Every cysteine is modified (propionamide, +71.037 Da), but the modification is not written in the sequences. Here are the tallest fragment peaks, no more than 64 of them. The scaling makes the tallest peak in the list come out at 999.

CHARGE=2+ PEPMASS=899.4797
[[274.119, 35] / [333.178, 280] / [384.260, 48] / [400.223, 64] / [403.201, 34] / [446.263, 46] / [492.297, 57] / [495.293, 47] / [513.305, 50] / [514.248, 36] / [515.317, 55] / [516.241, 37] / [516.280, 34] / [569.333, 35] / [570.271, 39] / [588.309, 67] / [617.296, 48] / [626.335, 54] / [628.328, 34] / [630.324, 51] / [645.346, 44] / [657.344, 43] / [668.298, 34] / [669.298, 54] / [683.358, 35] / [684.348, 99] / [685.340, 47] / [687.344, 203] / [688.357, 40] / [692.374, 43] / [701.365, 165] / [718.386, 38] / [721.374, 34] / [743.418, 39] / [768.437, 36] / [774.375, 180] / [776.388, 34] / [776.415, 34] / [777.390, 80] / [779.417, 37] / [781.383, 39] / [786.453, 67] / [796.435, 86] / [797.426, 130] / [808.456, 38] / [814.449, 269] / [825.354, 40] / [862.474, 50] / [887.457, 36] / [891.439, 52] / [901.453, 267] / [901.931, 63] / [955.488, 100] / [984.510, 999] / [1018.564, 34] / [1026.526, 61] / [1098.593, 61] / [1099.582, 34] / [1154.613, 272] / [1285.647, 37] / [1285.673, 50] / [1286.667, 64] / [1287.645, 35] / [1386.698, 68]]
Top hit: LANITMGLPLSPAADSAR
Certainty: good, 90%
Calculated mass: 1796.9455 Da; Mass error: -0.3 ppm; Matched intensity: 51%; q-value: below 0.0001; From protein: WD repeat-containing protein 7 (WDR7, Q9Y4E6); Location: 1236-1253; Taxon: Homo sapiens; Measured neutral mass: 1796.945 Da; Peptide ends: one end was not made by the enzyme; Order taken from the database: L1-I4, P12-R18
Matched peaks:
y7 687.344
y8 +S 774.375
y9 +L 887.457
y10 +P 984.510
y12 +GL 1154.613
y13 +M 1285.647
y14 +T 1386.698
b5 513.305
b7 +MG 701.365
b8 +L 814.449
y14-NH3++ 685.340
b5-H2O 495.293
b6-H2O 626.335
b7-H2O 683.358
b8-H2O 796.435
b8-NH3 797.426
a8 786.453
int. ITMG 403.201

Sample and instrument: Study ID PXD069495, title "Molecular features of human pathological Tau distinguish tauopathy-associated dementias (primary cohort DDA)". This one is from Homo sapiens. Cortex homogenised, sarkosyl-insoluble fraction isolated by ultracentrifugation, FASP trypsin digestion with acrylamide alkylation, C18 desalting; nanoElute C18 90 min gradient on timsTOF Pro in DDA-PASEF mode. Sample conditions: material: cerebral cortex; clinical group: Alzheimer disease; extract: sarkosyl-insoluble fraction. Enzyme used for proteolysis: trypsin. Spectra were acquired on timsTOF Pro.